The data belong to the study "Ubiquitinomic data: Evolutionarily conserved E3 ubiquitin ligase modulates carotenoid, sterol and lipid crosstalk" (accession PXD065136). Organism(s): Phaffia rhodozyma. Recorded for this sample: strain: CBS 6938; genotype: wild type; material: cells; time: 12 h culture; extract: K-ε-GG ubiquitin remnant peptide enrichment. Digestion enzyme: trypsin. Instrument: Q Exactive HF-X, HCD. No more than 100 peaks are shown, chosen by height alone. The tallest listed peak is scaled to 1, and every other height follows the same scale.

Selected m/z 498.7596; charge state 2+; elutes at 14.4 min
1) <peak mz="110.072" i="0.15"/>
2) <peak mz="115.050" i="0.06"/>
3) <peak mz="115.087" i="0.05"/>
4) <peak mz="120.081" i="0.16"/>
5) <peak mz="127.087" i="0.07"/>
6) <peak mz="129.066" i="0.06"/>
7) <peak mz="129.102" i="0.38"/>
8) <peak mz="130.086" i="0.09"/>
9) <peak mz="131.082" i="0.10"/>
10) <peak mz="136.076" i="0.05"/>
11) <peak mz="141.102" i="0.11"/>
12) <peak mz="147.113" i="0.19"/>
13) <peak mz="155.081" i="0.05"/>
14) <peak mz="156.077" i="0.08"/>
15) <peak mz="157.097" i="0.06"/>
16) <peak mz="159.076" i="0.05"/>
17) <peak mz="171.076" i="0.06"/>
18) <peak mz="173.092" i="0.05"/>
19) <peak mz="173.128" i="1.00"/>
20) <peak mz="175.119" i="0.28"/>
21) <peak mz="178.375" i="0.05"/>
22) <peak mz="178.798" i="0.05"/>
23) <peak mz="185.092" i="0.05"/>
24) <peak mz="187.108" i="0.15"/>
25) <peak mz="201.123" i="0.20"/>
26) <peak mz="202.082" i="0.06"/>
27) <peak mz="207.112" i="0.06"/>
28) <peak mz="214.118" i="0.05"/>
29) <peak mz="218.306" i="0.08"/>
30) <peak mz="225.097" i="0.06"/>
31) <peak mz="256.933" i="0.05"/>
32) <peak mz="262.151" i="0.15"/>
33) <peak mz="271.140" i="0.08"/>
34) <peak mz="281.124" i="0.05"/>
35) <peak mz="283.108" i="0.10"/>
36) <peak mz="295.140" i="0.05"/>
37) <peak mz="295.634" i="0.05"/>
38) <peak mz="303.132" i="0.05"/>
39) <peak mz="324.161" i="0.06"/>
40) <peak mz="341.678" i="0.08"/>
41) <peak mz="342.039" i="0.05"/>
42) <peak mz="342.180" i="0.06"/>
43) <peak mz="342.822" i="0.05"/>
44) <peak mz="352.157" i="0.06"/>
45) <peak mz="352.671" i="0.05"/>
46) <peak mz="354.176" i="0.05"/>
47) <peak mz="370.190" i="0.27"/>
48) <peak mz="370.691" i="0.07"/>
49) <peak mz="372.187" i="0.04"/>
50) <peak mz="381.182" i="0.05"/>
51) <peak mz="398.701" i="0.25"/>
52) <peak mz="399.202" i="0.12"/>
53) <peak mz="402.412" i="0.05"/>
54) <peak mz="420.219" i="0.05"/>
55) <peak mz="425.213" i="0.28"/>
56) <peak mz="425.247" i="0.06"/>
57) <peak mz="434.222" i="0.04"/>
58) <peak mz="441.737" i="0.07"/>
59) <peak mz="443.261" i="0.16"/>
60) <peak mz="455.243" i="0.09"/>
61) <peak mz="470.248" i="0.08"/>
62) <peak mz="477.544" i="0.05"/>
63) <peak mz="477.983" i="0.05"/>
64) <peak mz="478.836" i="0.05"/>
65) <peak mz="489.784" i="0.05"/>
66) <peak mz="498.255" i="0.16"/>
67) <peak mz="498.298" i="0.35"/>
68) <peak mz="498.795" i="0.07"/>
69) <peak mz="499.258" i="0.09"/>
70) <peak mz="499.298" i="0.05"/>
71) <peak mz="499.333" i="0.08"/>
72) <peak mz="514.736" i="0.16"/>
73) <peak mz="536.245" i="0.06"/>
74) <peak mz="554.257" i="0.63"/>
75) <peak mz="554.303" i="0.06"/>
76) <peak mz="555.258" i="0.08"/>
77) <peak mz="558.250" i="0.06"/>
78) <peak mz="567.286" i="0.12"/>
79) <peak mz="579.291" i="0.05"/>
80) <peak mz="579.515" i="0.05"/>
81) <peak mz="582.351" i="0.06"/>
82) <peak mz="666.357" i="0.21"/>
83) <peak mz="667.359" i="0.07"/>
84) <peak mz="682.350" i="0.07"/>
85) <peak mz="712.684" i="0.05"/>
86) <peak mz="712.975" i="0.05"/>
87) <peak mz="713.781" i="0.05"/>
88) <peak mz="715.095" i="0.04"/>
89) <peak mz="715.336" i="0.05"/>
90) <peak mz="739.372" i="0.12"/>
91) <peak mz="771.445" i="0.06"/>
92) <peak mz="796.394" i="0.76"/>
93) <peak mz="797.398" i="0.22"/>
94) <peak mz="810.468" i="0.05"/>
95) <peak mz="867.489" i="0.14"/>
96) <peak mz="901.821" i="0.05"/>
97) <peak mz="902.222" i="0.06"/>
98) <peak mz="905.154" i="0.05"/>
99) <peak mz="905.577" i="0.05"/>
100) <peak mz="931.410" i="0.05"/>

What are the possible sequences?
SLK[GG]EYSR - 0.99

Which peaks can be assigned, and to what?
136.08 immonium Y | 173.13 a(2) | 175.12 y(1) | 201.12 b(2) | 262.15 y(2) | 398.70 y(5)^2+ | 399.20 y(5)^2+ isotope | 425.21 y(3) | 425.25 b(3)-18 | 443.26 b(3) | 455.24 y(6)^2+ | 536.25 y(4)-18 | 554.26 y(4) | 555.26 y(4) isotope | 796.39 y(5) | 797.40 y(5) isotope

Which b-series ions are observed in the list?
b2 and b3.

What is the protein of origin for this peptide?
Eukaryotic translation initiation factor 3 subunit B (PRT1, A0A0F7SQ31), residues 649 to 655.

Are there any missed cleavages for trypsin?
No site was missed.